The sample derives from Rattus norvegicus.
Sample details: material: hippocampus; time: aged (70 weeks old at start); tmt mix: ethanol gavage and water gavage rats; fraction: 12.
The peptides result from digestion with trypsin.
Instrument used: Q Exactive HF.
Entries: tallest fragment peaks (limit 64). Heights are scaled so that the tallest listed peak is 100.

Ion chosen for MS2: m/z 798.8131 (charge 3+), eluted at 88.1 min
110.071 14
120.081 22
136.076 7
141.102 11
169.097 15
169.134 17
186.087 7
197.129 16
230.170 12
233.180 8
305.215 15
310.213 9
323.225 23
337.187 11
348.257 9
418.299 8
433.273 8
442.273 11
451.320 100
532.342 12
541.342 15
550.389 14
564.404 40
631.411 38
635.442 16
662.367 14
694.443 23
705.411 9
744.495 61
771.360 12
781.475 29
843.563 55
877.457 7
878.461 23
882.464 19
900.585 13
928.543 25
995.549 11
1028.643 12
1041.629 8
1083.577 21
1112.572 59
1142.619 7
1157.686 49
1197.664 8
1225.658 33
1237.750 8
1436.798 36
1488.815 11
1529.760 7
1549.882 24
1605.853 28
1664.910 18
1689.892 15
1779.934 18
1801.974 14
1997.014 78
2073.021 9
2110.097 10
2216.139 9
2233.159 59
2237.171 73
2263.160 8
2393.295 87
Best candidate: (tmtpro)-QVVLVGQEPVLFSGSVK(tmtpro) (secure)
Elemental formula: C98[13C]14H186N22[15N]4O30
Monoisotopic mass: 2393.4179 Da
Precursor mass error: -0.2 ppm
Explained intensity: 34%
Bond coverage: 14 of 16
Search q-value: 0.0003
Precursor neutral mass: 2393.417 Da
Order not fixed by the main ion series: P9-V10, G14-S15
Fragment assignments: y1 at 451.320, y2 at 550.389, y4 at 694.443, y5 at 781.475, y6 at 928.543, y7 at 1041.629, y9 at 1237.750, b1 at 433.273, b2 at 532.342, b3 at 631.411, b4 at 744.495, b5 at 843.563, b6 at 900.585, b7 at 1028.643, b8 at 1157.686, y3-H2O(2+) at 310.213, imm(F) at 120.081, whole tag at 305.215